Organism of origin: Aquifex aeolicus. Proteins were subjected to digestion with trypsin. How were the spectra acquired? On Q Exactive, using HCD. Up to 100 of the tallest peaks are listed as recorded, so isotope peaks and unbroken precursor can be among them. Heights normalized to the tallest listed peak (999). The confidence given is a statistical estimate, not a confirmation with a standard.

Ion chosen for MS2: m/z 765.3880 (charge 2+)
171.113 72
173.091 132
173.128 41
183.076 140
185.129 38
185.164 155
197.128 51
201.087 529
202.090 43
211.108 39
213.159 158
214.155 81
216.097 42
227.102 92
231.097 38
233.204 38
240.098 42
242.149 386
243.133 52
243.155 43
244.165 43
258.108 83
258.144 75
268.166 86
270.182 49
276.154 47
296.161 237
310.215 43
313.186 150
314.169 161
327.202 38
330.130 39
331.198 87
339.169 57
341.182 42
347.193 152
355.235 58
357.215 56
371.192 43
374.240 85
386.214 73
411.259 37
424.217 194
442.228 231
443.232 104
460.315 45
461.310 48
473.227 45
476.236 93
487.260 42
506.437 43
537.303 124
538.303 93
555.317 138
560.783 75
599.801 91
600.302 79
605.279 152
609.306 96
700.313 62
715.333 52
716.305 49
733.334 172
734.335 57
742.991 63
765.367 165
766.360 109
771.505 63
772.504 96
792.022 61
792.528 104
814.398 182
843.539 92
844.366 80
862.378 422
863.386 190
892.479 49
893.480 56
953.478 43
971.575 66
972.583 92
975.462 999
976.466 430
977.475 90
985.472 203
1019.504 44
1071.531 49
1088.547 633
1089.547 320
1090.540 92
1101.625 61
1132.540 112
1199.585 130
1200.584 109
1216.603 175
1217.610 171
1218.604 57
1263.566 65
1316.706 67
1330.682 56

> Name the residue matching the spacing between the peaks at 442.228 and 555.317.
Here the gap is 113.089, a match for leucine or isoleucine (L/I) with its residue mass of 113.084.

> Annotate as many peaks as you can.
276.154  y2+ +EK
347.193  y3+ +A
476.236  y4+ +E
605.279  y5+ +E
733.334  y6+ +Q
862.378  y7+ +E
975.462  y8+ +L
1088.547  y9+ +I
1216.603  y10+ +Q
201.087  b2+ +EA
314.169  b3+ +L
442.228  b4+ +Q
555.317  b5+ +I
258.144  y2-H2O+
715.333  y6-H2O+
716.305  y6-NH3+
844.366  y7-H2O+
1071.531  y9-NH3+
1199.585  y10-NH3+
599.801  y10-H2O++
183.076  b2-H2O+
296.161  b3-H2O+
424.217  b4-H2O+
537.303  b5-H2O+
173.091  a2+
185.129  int(AL)
214.155  int(LQ-CO)
240.098  int(EQ-H2O)
242.149  int(LQ)
243.133  int(LE)
258.108  int(EQ)
313.186  int(ALQ)
330.130  int(EEA)
355.235  int(LQI)
371.192  int(LEQ)
202.090  b2+ 13C
243.155  int(LQ) 13C
443.232  b4+ 13C
600.302  y10-H2O++ 13C
734.335  y6+ 13C
863.386  y7+ 13C
976.466  y8+ 13C
977.475  y8+ 13C2
1089.547  y9+ 13C
1200.584  y10-NH3+ 13C
1217.610  y10+ 13C
1218.604  y10+ 13C2

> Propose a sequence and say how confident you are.
EALQILEQEEAEK
Match probability: 0.99

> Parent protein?
ATP-dependent protease ATPase subunit HslU (hslU, O66574), residues 227 to 239.

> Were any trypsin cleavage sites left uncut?
Zero missed sites.